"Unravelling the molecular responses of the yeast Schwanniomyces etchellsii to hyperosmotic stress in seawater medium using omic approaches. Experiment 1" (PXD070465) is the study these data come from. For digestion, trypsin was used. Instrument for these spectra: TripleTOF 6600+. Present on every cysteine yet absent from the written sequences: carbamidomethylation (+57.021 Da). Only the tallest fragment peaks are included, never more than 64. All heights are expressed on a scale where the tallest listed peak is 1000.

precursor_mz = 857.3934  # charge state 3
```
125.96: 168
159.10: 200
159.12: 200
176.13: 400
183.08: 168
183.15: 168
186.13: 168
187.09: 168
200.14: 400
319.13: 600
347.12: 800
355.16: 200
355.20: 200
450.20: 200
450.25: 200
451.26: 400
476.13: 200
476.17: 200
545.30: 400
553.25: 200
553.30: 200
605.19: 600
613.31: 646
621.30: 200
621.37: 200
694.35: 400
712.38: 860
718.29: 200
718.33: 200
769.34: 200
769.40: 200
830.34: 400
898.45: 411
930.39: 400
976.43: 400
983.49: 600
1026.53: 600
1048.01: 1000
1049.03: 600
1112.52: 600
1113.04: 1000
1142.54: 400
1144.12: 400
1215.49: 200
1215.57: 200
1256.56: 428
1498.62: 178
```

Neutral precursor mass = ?
Taking the proton mass 1.00728 off the m/z and then multiplying by 3 gives 2569.158 Da.

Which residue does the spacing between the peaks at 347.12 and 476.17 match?
The peaks are 129.05 apart, matching glutamate (E) with residue mass 129.04.

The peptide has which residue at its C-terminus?
R (arginine).

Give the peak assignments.
347.12 (b(2)), 355.20 (int EKP), 450.25 (y(3)), 476.17 (b(3)), 613.31 (y(4)), 712.38 (y(5)), 718.29 (b(5)), 898.45 (y(6)), 983.49 (y(15)++), 1026.53 (y(7)), 1048.01 (y(16)++), 1112.52 (y(17)++), 1256.56 (y(9))

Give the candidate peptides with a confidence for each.
CWEELEEKPLDDQWVYFQR
Assignment confidence: confident, 99%

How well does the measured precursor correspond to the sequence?
Expected m/z 857.3934; deviation 0.0 ppm.

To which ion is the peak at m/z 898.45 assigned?
The annotation at m/z 898.45 is y(6), which stands for the last 6 residues (WVYFQR), charge 1+.